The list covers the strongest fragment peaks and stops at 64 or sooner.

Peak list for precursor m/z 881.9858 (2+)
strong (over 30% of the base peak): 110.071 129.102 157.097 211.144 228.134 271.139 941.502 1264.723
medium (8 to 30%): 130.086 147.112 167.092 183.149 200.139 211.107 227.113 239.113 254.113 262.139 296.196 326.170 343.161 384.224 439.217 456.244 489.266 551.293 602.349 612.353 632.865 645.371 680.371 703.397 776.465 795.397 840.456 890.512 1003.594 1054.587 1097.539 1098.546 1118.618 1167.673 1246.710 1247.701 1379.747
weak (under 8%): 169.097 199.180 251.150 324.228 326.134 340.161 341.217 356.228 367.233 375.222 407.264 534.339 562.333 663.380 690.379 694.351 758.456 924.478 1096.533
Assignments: 147.112 y1 +K, 262.139 y2 +D, 375.222 y3 +L, 489.266 y4 +N, 602.349 y5 +L, 703.397 y6 +T, 840.456 y7 +H, 941.502 y8 +T, 1054.587 y9 +I, 1167.673 y10 +L, 1264.723 y11 +P, 632.865 y11++, 1379.747 y12 +D, 690.379 y12++, 157.097 b1 +[Carbamyl]-L, 271.139 b2 +N, 384.224 b3 +L, 130.086 y1-NH3, 924.478 y8-NH3, 1246.710 y11-H2O, 1247.701 y11-NH3, 254.113 b2-NH3, 129.102 a1, 356.228 a3, 183.149 int PL-CO, 200.139 int NL-CO, 211.144 int PL, 228.134 int NL, 239.113 int TH, 324.228 int PLI, 326.170 int LDP, 340.161 int THT, 341.217 int LNL, 343.161 int NLD, 456.244 int LNLD, 562.333 int PLITH, 663.380 int PLITHT, 110.071 H immonium
Best match: [Carbamyl]-LNLDPLITHTLNLDK (almost certain)
Mods: carbamylation on the N-terminus; Theoretical neutral mass: 1761.9625 Da; Explained intensity: 79%; Backbone bonds with an ion: 14 of 14; Organism: Homo sapiens; Neutral mass: 1761.957 Da; Order not shown by the fragments: none

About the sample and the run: Origin (species): Homo sapiens. Recorded for this sample: clinical group: histologically normal; time: adult; material: liver; extract: basic reversed-phase peptide fractionation; method: basic reversed-phase fractionation, LTQ Orbitrap Velos; fraction: 16. Digestion was done with trypsin. Precursors were fragmented using HCD.